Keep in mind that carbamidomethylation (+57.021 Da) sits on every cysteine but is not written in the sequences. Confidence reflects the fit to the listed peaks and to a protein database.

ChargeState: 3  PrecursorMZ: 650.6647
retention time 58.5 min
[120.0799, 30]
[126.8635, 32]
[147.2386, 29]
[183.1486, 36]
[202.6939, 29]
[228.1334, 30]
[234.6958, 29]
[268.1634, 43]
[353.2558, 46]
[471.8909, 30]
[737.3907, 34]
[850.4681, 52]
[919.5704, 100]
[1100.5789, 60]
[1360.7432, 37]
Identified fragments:
737.3907	y6
850.4681	y7
1100.5789	y9
1360.7432	y11
228.1334	b2
120.0799	imm F
Putative peptide: INTTCFISYIFETGKR
How sure: 0.90
Could also be: n/a
Elemental formula: C88H136N22O26S | Calculated mass: 1948.9717 Da | Explained intensity: 39% | Bond coverage: 5 of 15 | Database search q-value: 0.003 | Observed mass: 1948.972 Da | Residues whose order the peaks leave open: I1-N2, T3-C5, F6-I7, S8-Y9, F11-R16

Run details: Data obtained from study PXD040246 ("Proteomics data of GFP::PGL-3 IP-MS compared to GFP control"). Sample from Caenorhabditis elegans. Conditions of this sample: material: embryos; treatment: heat stress (26 °C); extract: GFP-Trap immunoprecipitation. The peptides come from proteins digested with trypsin. Fragmentation by HCD; spectra measured on Orbitrap Exploris 480.